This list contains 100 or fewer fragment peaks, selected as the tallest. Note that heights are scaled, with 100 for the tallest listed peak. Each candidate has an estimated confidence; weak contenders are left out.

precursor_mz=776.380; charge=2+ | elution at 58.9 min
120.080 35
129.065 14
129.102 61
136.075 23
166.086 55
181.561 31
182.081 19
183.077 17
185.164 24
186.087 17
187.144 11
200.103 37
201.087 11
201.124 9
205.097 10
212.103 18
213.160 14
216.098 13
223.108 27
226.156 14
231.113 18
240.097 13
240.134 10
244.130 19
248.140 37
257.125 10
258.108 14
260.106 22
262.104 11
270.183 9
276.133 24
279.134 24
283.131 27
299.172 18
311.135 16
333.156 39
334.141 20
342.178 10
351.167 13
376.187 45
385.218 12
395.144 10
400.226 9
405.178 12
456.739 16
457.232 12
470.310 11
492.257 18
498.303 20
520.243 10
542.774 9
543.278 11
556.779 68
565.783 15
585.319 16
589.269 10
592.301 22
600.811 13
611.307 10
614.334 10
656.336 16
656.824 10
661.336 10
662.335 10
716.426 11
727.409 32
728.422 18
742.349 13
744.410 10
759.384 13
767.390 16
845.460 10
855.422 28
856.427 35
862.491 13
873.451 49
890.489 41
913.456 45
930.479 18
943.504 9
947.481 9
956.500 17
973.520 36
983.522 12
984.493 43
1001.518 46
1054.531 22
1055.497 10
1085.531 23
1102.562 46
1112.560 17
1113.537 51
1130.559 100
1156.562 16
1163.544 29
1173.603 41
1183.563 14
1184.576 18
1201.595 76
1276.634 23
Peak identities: 166.09 is y1, 223.11 is y2, 351.17 is y3, 1163.54 is y12, 1276.63 is y13, 276.13 is b2, 744.41 is b7, 873.45 is b8, 930.48 is b9, 1001.52 is b10, 1130.56 is b11, 565.78 is b11++, 1201.60 is b12, 205.10 is y2-H2O, 333.16 is y3-H2O, 334.14 is y3-NH3, 405.18 is y4-NH3, 585.32 is b5-NH3, 856.43 is b8-NH3, 913.46 is b9-NH3, 456.74 is b9-H2O++, 457.23 is b9-NH3++, 984.49 is b10-NH3, 492.26 is b10-H2O++, 1113.54 is b11-NH3, 556.78 is b11-H2O++, 1184.58 is b12-NH3, 592.30 is b12-H2O++, 656.82 is b13-NH3++, 248.14 is a2, 845.46 is a8, 973.52 is a10, 1102.56 is a11, 1173.60 is a12, 129.07 is int(GA), 183.08 is int(AE-H2O), 186.09 is int(QG), 200.10 is int(AQ), 201.09 is int(AE), 240.10 is int(AEG-H2O), 257.13 is int(AQG), 258.11 is int(AEG), 120.08 is imm F
Candidates:
#1 QFIGRAAEGAEAQGF - confident
Calculated mass: 1550.7478 Da; Bonds covered: 10 of 14; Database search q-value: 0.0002; Organism: Homo sapiens; Residues the ladder does not order: Q1-F2, G4-A7

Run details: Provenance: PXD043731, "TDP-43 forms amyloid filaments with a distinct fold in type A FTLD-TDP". Organism: Homo sapiens. Cleavage enzyme: chymotrypsin. Setup: Orbitrap Eclipse, HCD.